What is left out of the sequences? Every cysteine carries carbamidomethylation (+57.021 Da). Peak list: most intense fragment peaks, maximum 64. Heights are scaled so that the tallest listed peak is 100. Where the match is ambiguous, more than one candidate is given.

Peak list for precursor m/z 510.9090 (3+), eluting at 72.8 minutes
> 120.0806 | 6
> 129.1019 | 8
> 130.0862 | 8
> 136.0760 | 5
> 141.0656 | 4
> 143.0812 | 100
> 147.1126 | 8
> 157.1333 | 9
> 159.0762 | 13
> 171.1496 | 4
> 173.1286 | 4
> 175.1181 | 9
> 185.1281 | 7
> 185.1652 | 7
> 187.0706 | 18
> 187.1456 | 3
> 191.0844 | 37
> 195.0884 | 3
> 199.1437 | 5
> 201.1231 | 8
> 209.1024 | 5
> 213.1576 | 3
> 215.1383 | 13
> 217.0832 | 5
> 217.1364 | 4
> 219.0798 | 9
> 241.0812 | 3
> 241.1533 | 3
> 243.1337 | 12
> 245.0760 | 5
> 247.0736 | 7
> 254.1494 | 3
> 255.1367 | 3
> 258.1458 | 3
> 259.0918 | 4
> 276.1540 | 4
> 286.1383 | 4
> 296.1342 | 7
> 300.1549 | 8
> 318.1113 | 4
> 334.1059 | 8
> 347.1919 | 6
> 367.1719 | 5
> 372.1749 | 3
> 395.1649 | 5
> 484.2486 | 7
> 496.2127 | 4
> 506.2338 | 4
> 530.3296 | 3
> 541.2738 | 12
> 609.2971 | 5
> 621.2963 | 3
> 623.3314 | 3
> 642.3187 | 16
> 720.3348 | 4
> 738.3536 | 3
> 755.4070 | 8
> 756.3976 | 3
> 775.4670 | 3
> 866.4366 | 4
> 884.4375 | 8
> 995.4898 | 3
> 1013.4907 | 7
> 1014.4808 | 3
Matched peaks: {"147.11": "y(1)+", "276.15": "y(2)+", "347.19": "y(3)+", "484.25": "y(4)+", "541.27": "y(5)+", "642.32": "y(6)+", "755.41": "y(7)+", "884.44": "y(8)+", "1013.49": "y(9)+", "219.08": "b(2)+", "334.11": "b(3)+", "129.10": "y(1)-H2O+", "130.09": "y(1)-NH3+", "258.15": "y(2)-H2O+", "866.44": "y(8)-H2O+", "995.49": "y(9)-H2O+", "191.08": "a(2)+", "296.13": "internal-TGH", "300.15": "internal-DAL", "318.11": "internal-MDA", "367.17": "internal-TGHA", "372.17": "internal-LEE", "395.16": "internal-GHAE"}
Peptide call: SMDALEELTGHAEK, 0.99
Calculated monoisotopic mass: 1529.7032 Da
Precursor mass error: +1.3 ppm
Share of listed intensity explained: 37%
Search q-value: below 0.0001
Protein: Serine--tRNA ligase (serS, B4EV93)
Organism: Proteus mirabilis
Order not shown by the fragments: S1-M2, A4-L5

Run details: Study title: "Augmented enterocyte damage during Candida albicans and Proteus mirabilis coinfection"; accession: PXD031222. Species listed for the study: Candida albicans and Proteus mirabilis HI4320. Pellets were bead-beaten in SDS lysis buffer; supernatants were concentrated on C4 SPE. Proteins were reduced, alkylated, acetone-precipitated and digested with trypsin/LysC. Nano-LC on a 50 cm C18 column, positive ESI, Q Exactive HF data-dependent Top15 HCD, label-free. Recorded for this sample: strain: HI4320; medium: KBM cell culture medium; treatment: none (unconditioned medium); time: 5 h. Proteins were digested with trypsin. Source instrument: Q Exactive HF.